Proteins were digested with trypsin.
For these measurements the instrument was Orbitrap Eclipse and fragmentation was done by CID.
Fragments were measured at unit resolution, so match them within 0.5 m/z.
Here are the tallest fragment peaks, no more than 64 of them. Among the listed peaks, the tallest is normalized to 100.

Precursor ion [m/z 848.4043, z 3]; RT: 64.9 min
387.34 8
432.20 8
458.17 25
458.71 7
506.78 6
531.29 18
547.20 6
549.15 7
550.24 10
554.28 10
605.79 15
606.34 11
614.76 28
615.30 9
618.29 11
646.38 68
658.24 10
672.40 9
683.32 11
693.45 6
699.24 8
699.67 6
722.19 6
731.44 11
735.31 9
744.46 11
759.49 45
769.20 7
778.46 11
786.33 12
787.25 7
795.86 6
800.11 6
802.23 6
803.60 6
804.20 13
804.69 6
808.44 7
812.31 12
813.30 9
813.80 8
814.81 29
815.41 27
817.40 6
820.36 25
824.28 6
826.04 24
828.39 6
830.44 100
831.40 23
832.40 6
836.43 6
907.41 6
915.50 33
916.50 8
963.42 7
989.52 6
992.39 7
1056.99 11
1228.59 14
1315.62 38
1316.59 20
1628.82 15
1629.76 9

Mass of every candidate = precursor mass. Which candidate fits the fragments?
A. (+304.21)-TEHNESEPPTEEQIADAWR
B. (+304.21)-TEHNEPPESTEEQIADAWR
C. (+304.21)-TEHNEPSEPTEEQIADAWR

C
The b and y ion matches total 17 for A, 14 for B and 19 for C.

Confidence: 0.99
Peak labels:
| m/z | ion |
|---|---|
| 432.20 | y3 |
| 458.17 | b5++ |
| 506.78 | b6++ |
| 547.20 | y4 |
| 550.24 | b7++ or y9-H2O++ |
| 614.76 | b8++ |
| 618.29 | y5 |
| 658.24 | y11++ |
| 672.40 | b3 |
| 731.44 | y6 |
| 778.46 | b11++ |
| 786.33 | b4 |
| 787.25 | b4 iso1 |
| 814.81 | y14++ |
| 907.41 | b13++ |
| 915.50 | b5 |
| 916.50 | b5 iso1 |
| 963.42 | b14++ |
| 1228.59 | b8 |
| 1315.62 | y11 |
| 1316.59 | y11 iso1 |
| 1628.82 | y14 |
| 1629.76 | y14 iso1 |